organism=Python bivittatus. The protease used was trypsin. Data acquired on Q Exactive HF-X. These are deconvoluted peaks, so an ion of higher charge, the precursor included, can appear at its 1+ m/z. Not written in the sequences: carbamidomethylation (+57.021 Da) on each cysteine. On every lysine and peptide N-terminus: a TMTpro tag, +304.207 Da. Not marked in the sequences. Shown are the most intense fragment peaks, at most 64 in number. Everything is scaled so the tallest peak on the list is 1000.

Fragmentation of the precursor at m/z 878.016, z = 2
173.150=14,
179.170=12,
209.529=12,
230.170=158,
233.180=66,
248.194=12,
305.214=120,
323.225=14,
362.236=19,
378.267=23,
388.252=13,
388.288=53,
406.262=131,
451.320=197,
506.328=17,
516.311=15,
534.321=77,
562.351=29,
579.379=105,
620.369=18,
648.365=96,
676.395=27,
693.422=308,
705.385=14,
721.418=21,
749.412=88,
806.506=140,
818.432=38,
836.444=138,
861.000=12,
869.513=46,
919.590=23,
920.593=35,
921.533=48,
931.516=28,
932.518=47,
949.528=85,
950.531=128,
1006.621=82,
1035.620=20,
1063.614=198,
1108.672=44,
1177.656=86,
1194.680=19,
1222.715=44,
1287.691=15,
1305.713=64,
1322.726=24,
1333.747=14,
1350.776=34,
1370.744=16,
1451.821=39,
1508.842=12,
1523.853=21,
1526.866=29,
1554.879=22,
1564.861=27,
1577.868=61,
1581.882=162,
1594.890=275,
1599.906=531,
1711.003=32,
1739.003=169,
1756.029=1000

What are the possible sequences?
TQNTSLINQK (confidence 99%)

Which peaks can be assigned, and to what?
305.214 -> cleaved tag, 378.267 -> a1, 406.262 -> b1, 451.320 -> y1, 506.328 -> a2, 516.311 -> b2-18, 534.321 -> b2, 562.351 -> y2-17, 579.379 -> y2, 620.369 -> a3, 648.365 -> b3, 676.395 -> y3-17, 693.422 -> y3, 721.418 -> a4, 749.412 -> b4, 806.506 -> y4, 818.432 -> b5-18, 836.444 -> b5, 919.590 -> y5, 921.533 -> a6, 931.516 -> b6-18, 949.528 -> b6, 1006.621 -> y6, 1287.691 -> b9-17

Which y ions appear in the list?
y1, y2, y3, y4, y5 and y6.